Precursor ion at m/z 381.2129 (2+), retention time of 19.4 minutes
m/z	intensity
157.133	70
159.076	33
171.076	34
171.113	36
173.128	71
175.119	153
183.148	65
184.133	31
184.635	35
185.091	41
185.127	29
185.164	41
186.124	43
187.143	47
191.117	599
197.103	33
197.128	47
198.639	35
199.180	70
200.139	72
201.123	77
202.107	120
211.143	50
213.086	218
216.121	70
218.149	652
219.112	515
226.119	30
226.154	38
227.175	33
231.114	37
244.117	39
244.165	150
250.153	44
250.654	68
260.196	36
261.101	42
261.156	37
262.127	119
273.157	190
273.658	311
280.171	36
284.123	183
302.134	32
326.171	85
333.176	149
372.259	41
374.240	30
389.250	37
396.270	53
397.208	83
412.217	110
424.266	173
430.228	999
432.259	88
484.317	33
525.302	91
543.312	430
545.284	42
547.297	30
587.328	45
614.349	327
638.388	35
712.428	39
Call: FALPDAK
Match confidence: near certain, 99%
PTMs: none
Calculated mass: 760.4119 Da
Mass error: -0.9 ppm
Explained intensity: 63%
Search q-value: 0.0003
Neutral mass: 760.411 Da
Fragment matches: y2 218.149; y3 333.176; y4 430.228; y5 543.312; y6 614.349; b2 219.112; y2-H2O 200.139; y2-NH3 201.123; y4-H2O 412.217; y5-H2O 525.302; a2 191.117; AL-CO internal 157.133; LP-CO internal 183.148; PD-CO internal 185.091; AL internal 185.127; LP internal 211.143; PD internal 213.086; PDA internal 284.123; LPD internal 326.171; ALPD internal 397.208

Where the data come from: The biological material was derived from Nicotiana benthamiana. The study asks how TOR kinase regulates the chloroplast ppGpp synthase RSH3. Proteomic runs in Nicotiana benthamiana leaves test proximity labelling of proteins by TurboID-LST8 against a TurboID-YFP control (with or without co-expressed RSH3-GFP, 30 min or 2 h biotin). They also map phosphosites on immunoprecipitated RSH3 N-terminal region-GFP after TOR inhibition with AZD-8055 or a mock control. Sample details: material: leaf; treatment: biotin labelling; extract: streptavidin enrichment of biotinylated proteins. The peptides result from digestion with trypsin. Note that the data were acquired on Q Exactive with HCD fragmentation.